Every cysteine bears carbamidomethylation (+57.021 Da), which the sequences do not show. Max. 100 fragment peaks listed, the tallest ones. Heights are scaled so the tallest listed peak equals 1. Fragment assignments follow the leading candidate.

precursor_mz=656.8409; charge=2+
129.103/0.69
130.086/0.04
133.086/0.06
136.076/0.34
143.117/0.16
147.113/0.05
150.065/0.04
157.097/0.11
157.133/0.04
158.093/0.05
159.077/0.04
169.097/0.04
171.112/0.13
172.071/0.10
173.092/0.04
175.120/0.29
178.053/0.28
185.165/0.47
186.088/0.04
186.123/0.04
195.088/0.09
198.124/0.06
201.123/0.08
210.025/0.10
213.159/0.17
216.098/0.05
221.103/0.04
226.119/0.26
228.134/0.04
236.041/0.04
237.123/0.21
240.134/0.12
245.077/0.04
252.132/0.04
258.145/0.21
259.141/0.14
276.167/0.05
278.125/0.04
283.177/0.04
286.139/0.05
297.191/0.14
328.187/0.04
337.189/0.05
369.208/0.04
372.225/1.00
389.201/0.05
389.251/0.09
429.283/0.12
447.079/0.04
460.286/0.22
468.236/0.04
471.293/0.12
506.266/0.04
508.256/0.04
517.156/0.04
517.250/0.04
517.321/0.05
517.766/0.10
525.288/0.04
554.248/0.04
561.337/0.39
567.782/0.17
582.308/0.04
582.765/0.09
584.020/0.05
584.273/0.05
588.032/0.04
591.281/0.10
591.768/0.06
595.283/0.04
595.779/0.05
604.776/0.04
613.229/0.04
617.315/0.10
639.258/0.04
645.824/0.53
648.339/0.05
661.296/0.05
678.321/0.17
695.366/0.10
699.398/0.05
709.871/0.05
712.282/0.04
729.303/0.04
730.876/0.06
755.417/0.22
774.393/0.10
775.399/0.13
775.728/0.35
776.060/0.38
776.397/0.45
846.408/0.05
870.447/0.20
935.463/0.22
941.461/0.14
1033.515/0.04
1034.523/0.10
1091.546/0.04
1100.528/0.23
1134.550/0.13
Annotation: 147.113 is y_1, 372.225 is y_3, 471.293 is y_4, 699.398 is y_6, 1100.528 is y_10, 213.159 is b_2, 328.187 is b_3, 729.303 is b_7, 941.461 is b_9, 129.103 is y_1-H2O, 130.086 is y_1-NH3, 258.145 is y_2-NH3, 712.282 is b_7-NH3, 185.165 is a_2, 648.339 is prec-NH3 2+, 286.139 is internal GDL
Putative IDs:
  LVDDNGDLVPQK, probability 99%
Molecular formula: C56H93N15O21
Calculated mass: 1311.6670 Da
Intensity explained: 27%
Bonds covered: 7 of 11
From protein: RCR-type E3 ubiquitin transferase (DDB_G0284853, Q54P29)
Position in protein: 68-79
Observed mass: 1311.667 Da

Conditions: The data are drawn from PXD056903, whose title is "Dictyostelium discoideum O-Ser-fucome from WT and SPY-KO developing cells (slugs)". Sample source (organism): Dictyostelium discoideum. Conditions of this sample: strain: AX3; genotype: wild type; treatment: immunoprecipitation with anti-O-Ser-fucose antibody; extract: anti-FOS immunoprecipitate. Enzyme used for proteolysis: trypsin. The mass spectrometer used was Q Exactive Plus, with HCD as the fragmentation method.